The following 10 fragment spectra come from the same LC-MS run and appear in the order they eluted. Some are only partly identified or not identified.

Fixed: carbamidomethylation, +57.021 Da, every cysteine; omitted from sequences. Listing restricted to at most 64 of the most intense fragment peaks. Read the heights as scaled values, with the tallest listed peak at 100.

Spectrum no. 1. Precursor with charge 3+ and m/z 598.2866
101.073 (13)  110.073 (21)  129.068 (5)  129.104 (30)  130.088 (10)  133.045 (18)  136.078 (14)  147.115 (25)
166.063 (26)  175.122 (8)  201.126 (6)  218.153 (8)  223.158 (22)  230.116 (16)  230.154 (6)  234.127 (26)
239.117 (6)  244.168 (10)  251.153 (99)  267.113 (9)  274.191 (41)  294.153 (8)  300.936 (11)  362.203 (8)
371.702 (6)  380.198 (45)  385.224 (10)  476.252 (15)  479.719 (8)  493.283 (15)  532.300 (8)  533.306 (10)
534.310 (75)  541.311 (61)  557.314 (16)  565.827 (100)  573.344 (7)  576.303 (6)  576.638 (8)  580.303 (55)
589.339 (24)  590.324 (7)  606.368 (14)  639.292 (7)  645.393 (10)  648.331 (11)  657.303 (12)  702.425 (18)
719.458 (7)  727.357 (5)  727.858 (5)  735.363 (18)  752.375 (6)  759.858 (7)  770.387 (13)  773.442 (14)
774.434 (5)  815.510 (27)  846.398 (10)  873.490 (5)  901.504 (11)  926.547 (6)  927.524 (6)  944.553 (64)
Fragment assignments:
ion	m/z
y1	147.115
y2	218.153
y5	533.306
y6	648.331
y7	735.363
b3	380.198
b5	657.303
b6	770.387
y1-18	129.104
y1-17	130.088
y2-17	201.126
y8-17	846.398
b5-18	639.292
b6-18	752.375
imm(Q)	101.073
imm(H)	110.073
imm(C(cam))	133.045
imm(Y)	136.078
Putative IDs:
1. ELHYNLCQSN(deam)SEVAK, secure

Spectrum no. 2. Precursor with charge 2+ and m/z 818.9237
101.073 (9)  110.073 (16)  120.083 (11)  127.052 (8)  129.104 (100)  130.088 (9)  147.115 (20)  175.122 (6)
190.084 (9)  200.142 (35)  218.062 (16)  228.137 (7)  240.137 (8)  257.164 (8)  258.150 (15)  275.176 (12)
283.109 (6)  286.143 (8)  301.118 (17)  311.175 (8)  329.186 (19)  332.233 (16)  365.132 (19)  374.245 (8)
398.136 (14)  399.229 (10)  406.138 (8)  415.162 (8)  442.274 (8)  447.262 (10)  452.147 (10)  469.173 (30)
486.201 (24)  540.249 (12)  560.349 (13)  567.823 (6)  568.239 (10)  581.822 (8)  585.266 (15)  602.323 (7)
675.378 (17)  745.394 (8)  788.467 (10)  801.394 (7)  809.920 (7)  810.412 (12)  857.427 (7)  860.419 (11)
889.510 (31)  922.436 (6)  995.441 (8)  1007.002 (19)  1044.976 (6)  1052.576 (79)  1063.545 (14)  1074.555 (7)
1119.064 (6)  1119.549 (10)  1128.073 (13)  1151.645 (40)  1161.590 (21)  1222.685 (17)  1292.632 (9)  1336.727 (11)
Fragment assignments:
ion	m/z
y1	147.115
y3	332.233
y4	447.262
y5	560.349
y6	675.378
y7	788.467
y8	889.510
y9	1052.576
y10	1151.645
y11	1222.685
y12	1336.727
b3	301.118
b4	415.162
b5	486.201
b6	585.266
y1-18	129.104
y1-17	130.088
b3-18	283.109
b4-17	398.136
b5-17	469.173
b6-17	568.239
parent-18(2+)	809.920
parent-17(2+)	810.412
internal-IDG	286.143
imm(Q)	101.073
Putative IDs:
1. N(deam)GQNAVYTIDIDGKK, probable

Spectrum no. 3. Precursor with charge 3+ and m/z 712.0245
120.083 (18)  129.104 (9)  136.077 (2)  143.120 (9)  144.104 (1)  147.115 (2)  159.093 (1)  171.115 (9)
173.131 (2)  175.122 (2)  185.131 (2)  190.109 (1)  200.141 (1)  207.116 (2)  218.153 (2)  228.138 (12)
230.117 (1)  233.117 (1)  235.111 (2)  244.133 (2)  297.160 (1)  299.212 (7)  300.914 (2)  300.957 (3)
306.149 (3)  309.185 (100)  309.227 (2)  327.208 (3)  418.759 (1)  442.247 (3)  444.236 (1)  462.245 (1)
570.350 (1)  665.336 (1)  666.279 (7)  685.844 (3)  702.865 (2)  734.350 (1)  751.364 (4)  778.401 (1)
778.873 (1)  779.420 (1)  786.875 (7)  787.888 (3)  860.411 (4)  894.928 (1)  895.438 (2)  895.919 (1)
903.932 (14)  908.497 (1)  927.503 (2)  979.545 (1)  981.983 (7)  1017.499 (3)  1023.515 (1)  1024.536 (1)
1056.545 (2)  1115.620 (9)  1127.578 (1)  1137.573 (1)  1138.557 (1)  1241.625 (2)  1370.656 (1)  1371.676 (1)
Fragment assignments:
ion	m/z
y1	147.115
y2	218.153
y4	442.247
y5	570.350
y8	927.503
y9	1056.545
y10	1127.578
y11	1241.625
y12(2+)	685.844
y13(2+)	751.364
y14(2+)	786.875
y15(2+)	860.411
y16(2+)	903.932
y18(2+)	981.983
y19(2+)	1017.499
b2	171.115
b3	228.138
b4	327.208
y1-18	129.104
y16-18(2+)	894.928
a2	143.120
a3	200.141
a4	299.212
internal-GVS	244.133
internal-SFA	306.149
imm(F)	120.083
y16-18(2+) 13C	895.438
Putative IDs:
1. VAGVSFAMENAEEEVKSHAK as its M+1 isotope, secure

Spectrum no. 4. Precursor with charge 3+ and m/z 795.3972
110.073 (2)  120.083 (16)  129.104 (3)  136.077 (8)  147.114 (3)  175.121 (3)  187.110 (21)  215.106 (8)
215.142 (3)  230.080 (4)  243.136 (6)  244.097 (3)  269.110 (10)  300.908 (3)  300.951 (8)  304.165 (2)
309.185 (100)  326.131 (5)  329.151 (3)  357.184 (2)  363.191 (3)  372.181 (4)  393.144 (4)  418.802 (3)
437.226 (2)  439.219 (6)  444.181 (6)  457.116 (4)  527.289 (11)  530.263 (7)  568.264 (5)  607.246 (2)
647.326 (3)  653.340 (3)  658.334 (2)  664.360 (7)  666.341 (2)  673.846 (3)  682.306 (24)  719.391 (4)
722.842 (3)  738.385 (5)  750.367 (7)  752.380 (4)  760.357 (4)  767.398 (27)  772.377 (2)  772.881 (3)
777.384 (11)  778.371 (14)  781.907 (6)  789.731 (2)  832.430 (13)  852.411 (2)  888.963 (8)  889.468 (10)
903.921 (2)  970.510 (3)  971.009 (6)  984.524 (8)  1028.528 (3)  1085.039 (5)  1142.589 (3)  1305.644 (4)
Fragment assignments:
ion	m/z
y1	175.121
y2	304.165
y4	530.263
y8	984.524
y10	1142.589
y11	1305.644
y11(2+)	653.340
y13(2+)	738.385
y14(2+)	781.907
y15(2+)	832.430
y16(2+)	888.963
y17(2+)	970.510
y19(2+)	1085.039
b2	215.106
b3	329.151
b4	444.181
b5	607.246
a2	187.110
internal-NDY	393.144
imm(Y)	136.077
y16(2+) 13C	889.468
y17(2+) 13C	971.009
Putative IDs:
1. DVNDYLTSGIYGTPQTKPEER as its M+1 isotope, secure

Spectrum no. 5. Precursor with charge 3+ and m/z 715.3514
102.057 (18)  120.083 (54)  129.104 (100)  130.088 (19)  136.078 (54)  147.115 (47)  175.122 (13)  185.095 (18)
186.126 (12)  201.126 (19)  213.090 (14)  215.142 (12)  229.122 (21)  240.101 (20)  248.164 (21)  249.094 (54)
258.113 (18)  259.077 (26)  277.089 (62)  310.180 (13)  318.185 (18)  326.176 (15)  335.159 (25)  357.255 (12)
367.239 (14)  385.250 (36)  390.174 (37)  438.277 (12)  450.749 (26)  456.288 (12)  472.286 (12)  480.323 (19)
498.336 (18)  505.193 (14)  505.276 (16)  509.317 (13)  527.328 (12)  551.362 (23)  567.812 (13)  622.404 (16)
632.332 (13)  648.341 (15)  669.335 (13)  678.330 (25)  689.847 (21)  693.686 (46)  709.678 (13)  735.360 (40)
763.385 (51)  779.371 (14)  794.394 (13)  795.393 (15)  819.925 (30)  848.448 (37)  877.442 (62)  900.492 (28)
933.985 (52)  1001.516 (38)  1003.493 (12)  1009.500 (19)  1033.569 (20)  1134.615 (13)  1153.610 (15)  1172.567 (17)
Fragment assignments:
ion	m/z
y1	147.115
y2	248.164
y6	735.360
y7	848.448
y9	1033.569
y10	1134.615
y10(2+)	567.812
y11(2+)	632.332
y12(2+)	689.847
y13(2+)	763.385
y14(2+)	819.925
y15(2+)	877.442
y16(2+)	933.985
b2	277.089
b3	390.174
y1-18	129.104
y1-17	130.088
b2-64	213.090
b2-18	259.077
b3-64	326.176
a2	249.094
parent-64(3+)	693.686
internal-GK	186.126
internal-LD-28	201.126
internal-IT	215.142
internal-LD	229.122
internal-EQ-18	240.101
internal-EQ	258.113
internal-KITE	472.286
imm(E)	102.057
imm(F)	120.083
Putative IDs:
1. M(ox)ELDLFDETGKITEEQTK as its M+1 isotope, secure

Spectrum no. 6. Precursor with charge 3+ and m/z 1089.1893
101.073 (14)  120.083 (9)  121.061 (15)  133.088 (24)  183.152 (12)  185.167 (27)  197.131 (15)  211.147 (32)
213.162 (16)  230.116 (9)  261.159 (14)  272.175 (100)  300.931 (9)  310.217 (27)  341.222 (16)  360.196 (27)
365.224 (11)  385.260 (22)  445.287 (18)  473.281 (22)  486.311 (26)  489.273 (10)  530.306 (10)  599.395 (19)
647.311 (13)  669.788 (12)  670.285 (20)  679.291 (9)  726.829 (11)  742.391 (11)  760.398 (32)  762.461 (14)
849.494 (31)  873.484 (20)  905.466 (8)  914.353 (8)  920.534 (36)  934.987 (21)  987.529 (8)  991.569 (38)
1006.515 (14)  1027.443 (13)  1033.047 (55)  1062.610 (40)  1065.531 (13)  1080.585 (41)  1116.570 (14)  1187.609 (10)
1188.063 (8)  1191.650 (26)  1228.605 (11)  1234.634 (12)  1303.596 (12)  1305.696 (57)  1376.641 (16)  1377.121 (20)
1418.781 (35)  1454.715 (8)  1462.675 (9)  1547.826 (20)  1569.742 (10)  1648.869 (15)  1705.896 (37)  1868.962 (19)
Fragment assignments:
ion	m/z
y2	261.159
y4	489.273
y8	905.466
y9	1006.515
y11	1234.634
y13	1454.715
y14	1569.742
b7	914.353
b8	1027.443
b12(2+)	679.291
b12-18(2+)	670.285
b13-18(2+)	726.829
Putative IDs:
1. CMNHLEEIN(deam)GGTIIIDGYDLTDTSLDINK, favoured

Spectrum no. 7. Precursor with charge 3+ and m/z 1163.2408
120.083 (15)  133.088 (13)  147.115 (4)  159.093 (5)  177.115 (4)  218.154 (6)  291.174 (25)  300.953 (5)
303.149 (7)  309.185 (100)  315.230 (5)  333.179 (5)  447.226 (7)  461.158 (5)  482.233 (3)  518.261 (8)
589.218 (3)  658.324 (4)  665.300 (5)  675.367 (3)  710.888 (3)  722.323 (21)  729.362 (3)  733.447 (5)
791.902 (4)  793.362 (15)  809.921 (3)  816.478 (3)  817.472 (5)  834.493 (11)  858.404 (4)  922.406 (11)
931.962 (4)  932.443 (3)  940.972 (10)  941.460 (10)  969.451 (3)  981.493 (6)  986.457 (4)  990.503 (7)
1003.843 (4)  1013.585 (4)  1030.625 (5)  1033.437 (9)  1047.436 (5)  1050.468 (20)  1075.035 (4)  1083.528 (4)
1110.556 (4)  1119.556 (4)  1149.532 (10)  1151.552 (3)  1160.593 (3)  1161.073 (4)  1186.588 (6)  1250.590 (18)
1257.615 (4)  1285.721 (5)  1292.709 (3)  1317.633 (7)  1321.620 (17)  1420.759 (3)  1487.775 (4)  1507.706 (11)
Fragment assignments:
ion	m/z
y1	147.115
y2	218.154
y3	333.179
y4	447.226
y5	518.261
y6	665.300
y7	722.323
y8	793.362
y9	922.406
y10	1050.468
y11	1149.532
y12	1250.590
y13	1321.620
y14	1507.706
b7	733.447
b8	834.493
b10	1030.625
b12	1292.709
b13(2+)	675.367
b14	1420.759
b14(2+)	710.888
b18(2+)	940.972
b19(2+)	990.503
b20(2+)	1083.528
y7-64	658.324
y8-64	729.362
y9-64	858.404
y10-17	1033.437
y12-64	1186.588
y13-64	1257.615
b8-18	816.478
b8-17	817.472
b10-17	1013.585
b16-18(2+)	809.921
b18-18(2+)	931.962
b18-17(2+)	932.443
b19-18(2+)	981.493
b20-17(2+)	1075.035
b21-17(2+)	1110.556
b22-18(2+)	1160.593
b22-17(2+)	1161.073
internal-SEED	461.158
imm(F)	120.083
imm(W)	159.093
Putative IDs:
1. QLGIHIATPVFDGASEEDVWATVQEAGM(ox)ANDAK as its M+1 isotope, secure

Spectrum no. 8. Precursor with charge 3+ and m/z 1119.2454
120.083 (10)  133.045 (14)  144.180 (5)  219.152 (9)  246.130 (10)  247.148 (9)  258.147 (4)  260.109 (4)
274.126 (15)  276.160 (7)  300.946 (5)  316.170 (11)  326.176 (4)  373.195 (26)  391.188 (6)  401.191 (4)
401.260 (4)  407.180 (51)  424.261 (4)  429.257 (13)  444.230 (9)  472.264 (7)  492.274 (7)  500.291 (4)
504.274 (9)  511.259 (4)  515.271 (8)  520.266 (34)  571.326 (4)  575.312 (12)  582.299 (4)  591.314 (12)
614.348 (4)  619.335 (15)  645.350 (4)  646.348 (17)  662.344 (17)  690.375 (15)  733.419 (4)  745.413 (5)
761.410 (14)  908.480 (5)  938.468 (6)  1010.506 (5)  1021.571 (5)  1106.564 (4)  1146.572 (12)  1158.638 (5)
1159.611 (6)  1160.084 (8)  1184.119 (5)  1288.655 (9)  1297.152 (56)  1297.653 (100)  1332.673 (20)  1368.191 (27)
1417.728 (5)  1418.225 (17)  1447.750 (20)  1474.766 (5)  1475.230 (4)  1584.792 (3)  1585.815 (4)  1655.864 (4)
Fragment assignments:
ion	m/z
y2	276.160
y3	391.188
y4	504.274
y5	575.312
y6	646.348
y7	745.413
y8	908.480
y9	1021.571
y13	1447.750
y14	1584.792
y15	1655.864
y22(2+)	1184.119
y24(2+)	1297.152
y25(2+)	1332.673
y26(2+)	1368.191
y27(2+)	1417.728
b2	247.148
b3	407.180
b4	520.266
b5	619.335
b6	690.375
b7	761.410
y2-18	258.147
y24-17(2+)	1288.655
a2	219.152
a7	733.419
internal-CL-28	246.130
internal-VC	260.109
internal-CL	274.126
internal-VCL	373.195
internal-CLVA	444.230
internal-VCLV	472.264
internal-PEGVQ	511.259
internal-PEGVQA	582.299
imm(F)	120.083
imm(C(cam))	133.045
y24(2+) 13C	1297.653
y27(2+) 13C	1418.225
Putative IDs:
1. FVCLVAAPEGVQALQDAHPDVDIYVAALDEK as its M+2 isotope, secure

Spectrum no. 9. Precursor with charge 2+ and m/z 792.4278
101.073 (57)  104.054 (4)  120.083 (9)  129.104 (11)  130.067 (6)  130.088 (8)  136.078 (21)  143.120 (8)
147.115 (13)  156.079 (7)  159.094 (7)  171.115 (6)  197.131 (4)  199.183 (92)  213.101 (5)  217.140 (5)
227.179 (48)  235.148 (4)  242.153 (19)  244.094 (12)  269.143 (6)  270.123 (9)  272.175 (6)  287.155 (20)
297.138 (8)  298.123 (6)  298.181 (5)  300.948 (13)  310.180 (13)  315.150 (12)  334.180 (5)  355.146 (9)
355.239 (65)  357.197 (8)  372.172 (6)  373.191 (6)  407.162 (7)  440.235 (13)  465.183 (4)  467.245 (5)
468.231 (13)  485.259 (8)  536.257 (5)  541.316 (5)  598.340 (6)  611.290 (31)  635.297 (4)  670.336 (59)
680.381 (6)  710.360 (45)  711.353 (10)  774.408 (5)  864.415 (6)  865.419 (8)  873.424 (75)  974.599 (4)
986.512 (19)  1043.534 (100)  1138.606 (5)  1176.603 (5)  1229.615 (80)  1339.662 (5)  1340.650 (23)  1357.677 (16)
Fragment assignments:
ion	m/z
y1	147.115
y2	310.180
y5	611.290
y6	710.360
y7	873.424
y8	986.512
y9	1043.534
y10	1229.615
y11	1357.677
b2	227.179
b3	355.239
b4	541.316
b5	598.340
y1-18	129.104
y1-17	130.088
y11-17	1340.650
a2	199.183
internal-GL-28	143.120
internal-GL	171.115
internal-IQ	242.153
internal-QW-28	287.155
internal-QW	315.150
internal-GLY	334.180
internal-WGL	357.197
internal-QWG	372.172
internal-N(-nh3)GFY	465.183
internal-IQWG	485.259
imm(Q)	101.073
imm(F)	120.083
imm(Y)	136.078
imm(W)	159.094
Putative IDs:
1. IIQWGLYVN(-nh3)GFYK, favoured

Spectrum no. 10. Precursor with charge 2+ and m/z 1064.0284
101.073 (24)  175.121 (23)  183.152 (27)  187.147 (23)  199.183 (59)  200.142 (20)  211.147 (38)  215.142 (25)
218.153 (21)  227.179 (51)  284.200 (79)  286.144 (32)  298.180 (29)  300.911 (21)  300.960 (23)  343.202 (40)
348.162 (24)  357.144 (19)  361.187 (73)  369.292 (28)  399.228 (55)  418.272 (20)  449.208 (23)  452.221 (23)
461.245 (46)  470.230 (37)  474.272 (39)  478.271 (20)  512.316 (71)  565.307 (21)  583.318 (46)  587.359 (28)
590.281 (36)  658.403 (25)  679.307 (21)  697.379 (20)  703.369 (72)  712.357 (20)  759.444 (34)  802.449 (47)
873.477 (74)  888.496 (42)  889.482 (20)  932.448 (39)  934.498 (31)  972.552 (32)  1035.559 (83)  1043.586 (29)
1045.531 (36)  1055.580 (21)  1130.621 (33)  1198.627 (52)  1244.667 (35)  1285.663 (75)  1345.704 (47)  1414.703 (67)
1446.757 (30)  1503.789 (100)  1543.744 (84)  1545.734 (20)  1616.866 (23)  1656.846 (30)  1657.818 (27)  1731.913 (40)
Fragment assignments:
ion	m/z
y1	175.121
y3	361.187
y4	474.272
y5	587.359
y6	658.403
y7	759.444
y8	888.496
y9	1035.559
y10	1198.627
y11	1285.663
y12	1414.703
y13	1543.744
y14	1656.846
b4	357.144
b5	470.230
b6	583.318
b7	712.357
b5-18	452.221
b6-18	565.307
internal-LLG	284.200
internal-SPL	298.180
internal-FETA	449.208
Putative IDs:
1. GDSPLLEESYFETALLGER as its M+1 isotope, secure

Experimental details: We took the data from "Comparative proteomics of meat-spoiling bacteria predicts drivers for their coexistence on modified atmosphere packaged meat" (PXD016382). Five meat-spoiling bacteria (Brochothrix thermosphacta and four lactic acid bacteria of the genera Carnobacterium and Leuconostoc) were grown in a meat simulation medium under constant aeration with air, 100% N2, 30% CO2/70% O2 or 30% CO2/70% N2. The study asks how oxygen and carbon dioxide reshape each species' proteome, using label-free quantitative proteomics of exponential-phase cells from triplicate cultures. Sample details: material: bacterial cells; medium: meat simulation medium; time: exponential growth phase. The peptides come from proteins digested with trypsin. Which instrument and fragmentation? Q Exactive HF-X and HCD.